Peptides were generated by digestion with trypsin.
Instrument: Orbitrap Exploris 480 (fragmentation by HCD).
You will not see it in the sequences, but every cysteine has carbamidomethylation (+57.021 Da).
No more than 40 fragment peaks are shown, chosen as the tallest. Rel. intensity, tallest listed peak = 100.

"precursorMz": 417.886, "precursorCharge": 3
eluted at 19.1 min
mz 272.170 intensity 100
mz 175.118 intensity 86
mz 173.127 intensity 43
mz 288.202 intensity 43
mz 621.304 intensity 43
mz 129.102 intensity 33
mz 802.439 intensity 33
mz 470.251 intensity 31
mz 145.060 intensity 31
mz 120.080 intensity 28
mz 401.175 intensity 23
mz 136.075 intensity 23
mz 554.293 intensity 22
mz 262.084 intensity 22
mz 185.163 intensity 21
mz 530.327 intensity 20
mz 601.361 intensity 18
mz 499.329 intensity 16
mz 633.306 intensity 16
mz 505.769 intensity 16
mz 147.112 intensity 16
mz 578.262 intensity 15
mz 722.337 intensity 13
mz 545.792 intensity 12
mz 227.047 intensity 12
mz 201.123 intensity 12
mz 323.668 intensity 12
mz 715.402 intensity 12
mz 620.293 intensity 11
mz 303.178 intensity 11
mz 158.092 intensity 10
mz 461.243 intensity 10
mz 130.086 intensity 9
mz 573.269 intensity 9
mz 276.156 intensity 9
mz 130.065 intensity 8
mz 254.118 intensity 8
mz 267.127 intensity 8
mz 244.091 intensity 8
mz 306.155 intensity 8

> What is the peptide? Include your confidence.
GSPAHSNALELR [99%]

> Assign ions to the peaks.
ion	m/z
y1	175.118
y2	288.202
y7	802.439
y8^2+	470.251
b2	145.060
y10^2+	554.293
y4	530.327
y5	601.361
y9^2+	505.769
int PAHSNA	578.262
y6	715.402
y1-NH3	158.092
y8-H2O^2+	461.243
int PAH	306.155